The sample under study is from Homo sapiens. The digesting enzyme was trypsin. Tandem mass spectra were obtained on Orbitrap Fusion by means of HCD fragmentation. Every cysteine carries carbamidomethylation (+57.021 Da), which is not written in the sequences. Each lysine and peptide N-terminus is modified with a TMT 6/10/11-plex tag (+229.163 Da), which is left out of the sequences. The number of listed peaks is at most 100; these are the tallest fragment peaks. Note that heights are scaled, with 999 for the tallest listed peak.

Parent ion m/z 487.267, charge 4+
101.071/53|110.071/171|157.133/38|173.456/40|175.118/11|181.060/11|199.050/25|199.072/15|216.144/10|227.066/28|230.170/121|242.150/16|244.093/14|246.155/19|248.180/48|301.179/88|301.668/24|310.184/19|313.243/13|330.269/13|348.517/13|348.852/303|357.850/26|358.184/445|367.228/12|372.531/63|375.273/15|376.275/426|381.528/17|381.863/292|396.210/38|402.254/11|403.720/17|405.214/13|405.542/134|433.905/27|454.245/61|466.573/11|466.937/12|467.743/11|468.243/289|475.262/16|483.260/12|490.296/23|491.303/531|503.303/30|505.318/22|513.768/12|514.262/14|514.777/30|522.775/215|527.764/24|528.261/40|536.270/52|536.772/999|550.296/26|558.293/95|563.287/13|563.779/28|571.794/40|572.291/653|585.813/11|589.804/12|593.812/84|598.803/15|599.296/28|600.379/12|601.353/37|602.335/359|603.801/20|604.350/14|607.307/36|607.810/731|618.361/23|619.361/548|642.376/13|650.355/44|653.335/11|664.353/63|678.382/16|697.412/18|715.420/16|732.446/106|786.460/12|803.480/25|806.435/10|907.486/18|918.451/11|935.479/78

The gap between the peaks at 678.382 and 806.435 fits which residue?
The difference is 128.053, which corresponds to glutamine (Q), residue mass 128.059.

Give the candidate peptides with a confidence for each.
RYEQEHAAIQDK
Estimated probability: 0.99

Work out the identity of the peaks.
376.28 y1 +K; 491.30 y2 +D; 246.16 y2++; 619.36 y3 +Q; 310.18 y3++; 732.45 y4 +I; 803.48 y5 +A; 678.38 b3 +RYE; 806.44 b4 +Q; 403.72 b4++; 935.48 b5 +E; 468.24 b5++; 536.77 b6++ +H; 358.18 b6+++; 572.29 b7++ +A; 381.86 b7+++; 607.81 b8++ +A; 405.54 b8+++; 664.35 b9++ +I; 601.35 y3-H2O; 602.34 y3-NH3; 301.18 y3-H2O++; 301.67 y3-NH3++; 715.42 y4-NH3; 786.46 y5-NH3; 918.45 b5-NH3; 527.76 b6-H2O++; 528.26 b6-NH3++; 563.29 b7-H2O++; 563.78 b7-NH3++; 598.80 b8-H2O++; 599.30 b8-NH3++; 907.49 a5; 242.15 internal IQ; 244.09 internal QD; 101.07 immonium Q; 110.07 immonium H; 230.17 cleaved tag

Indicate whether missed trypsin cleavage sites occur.
Total missed: 1 (after R1).

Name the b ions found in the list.
b3, b4, b5, b6, b7, b8 and b9.

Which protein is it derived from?
MICOS complex subunit MIC25 (CHCHD6, Q9BRQ6), residues 89 to 100.

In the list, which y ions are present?
y1, y2, y3, y4 and y5.